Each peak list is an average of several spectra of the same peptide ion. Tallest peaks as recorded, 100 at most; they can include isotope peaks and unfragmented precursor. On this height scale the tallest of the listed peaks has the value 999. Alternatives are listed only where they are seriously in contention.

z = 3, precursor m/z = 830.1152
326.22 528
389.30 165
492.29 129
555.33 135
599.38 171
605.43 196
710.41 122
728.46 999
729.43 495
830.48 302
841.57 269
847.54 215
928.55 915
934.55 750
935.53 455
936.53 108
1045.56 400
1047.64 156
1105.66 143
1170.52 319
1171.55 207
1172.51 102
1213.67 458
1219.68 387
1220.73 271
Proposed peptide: SKGNVIDPL[Label:13C(6)]DMVDGISLPELLEK - high
Chemical formula: C103[13C]6H184N26O37S
Calculated mass: 2487.3238 Da
Share of listed intensity explained: 48%
Annotated peaks: 389.30 (y3) | 599.38 (b6) | 710.41 (y6-H2O) | 728.46 (y6) | 729.43 (y6 M+1) | 841.57 (y7) | 928.55 (y8) | 1045.56 (b10) | 1213.67 (y11)

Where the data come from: Source organism: Escherichia coli. Precursor fragmentation: HCD. Expect fragment mass errors of up to 0.5 m/z.